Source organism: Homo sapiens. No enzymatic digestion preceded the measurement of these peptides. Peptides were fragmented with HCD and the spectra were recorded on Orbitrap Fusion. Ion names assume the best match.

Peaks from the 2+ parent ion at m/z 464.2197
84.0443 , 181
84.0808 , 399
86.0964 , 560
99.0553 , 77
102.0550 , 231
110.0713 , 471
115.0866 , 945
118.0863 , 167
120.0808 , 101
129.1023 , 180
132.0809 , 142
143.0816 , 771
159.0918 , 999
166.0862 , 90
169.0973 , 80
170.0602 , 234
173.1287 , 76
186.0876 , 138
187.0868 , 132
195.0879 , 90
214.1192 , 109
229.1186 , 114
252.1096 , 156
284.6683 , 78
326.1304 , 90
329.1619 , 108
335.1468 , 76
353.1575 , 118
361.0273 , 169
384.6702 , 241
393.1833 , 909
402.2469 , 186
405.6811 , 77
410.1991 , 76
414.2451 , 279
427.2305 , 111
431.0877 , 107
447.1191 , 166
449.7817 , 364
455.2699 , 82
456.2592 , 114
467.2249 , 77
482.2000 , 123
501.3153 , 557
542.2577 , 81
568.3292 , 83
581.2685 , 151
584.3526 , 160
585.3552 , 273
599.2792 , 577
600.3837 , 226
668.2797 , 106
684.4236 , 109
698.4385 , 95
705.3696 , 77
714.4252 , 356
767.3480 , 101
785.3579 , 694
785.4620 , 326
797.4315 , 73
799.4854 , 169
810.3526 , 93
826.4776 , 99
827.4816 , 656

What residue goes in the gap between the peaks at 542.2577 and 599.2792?
The match is glycine (G): gap 57.0215, residue mass 57.0215.

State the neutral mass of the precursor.
926.425 Da; that is (m/z − 1.00728) times 2.

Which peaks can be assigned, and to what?
118.0863 y1, 542.2577 y5, 599.2792 y6, 785.3579 y7, 393.1833 y7(2+), 143.0816 b2, 329.1619 b3, 810.3526 b8, 405.6811 b8(2+), 229.1186 y2-H2O, 467.2249 y4-H2O, 581.2685 y6-H2O, 767.3480 y7-H2O, 115.0866 a2, 195.0879 int(GH), 252.1096 int(GGH), 353.1575 int(GGHT), 84.0443 Imm-E-H2O, 102.0550 Imm-E, 110.0713 Imm-H, 159.0918 Imm-W

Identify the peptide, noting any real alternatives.
AAWGGHTEV, 98%

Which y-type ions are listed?
y1, y5, y6 and y7.

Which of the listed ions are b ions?
b2, b3 and b8.

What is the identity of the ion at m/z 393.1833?
The ion at m/z 393.1833 is y7(2+), corresponding to the last 7 residues (WGGHTEV), charge 2+.